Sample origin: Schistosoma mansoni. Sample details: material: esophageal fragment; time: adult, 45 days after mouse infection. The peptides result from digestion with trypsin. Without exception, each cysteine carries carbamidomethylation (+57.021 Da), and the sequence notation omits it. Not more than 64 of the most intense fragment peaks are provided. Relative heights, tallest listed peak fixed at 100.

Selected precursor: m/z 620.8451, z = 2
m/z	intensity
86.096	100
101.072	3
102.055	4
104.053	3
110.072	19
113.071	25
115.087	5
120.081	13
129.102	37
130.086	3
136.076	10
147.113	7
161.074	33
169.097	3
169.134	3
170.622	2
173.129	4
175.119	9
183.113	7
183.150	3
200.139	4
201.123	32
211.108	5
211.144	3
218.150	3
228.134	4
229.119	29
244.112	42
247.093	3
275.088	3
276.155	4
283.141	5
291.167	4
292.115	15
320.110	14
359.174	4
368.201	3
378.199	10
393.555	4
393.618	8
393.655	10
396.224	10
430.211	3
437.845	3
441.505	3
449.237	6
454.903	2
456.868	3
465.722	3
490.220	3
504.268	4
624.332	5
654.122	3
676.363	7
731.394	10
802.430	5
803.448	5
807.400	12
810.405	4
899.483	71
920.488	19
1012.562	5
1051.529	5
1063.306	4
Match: EVIPANLLDEK, probability 99%
Share of listed intensity explained: 51%
Bond coverage: 8 of 10
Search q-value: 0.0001
Source protein: S-adenosylmethionine synthase (A0A3Q0KBJ2)
Protein positions: 226-236
Taxon: Schistosoma mansoni
Observed mass: 1239.676 Da
Stretches of unproven order: E1-V2, L8-D9
Ions assigned: 147.113 -> y1, 276.155 -> y2, 504.268 -> y4, 731.394 -> y6, 802.430 -> y7, 899.483 -> y8, 1012.562 -> y9, 229.119 -> b2, 624.332 -> b6, 129.102 -> y1-H2O, 130.086 -> y1-NH3, 211.108 -> b2-H2O, 102.055 -> a1, 201.123 -> a2, 169.097 -> int. PA, 183.150 -> int. IP-CO, 200.139 -> int. NL-CO, 211.144 -> int. IP, 228.134 -> int. NL, 283.141 -> int. PAN, 396.224 -> int. IPAN, 86.096 -> imm L/I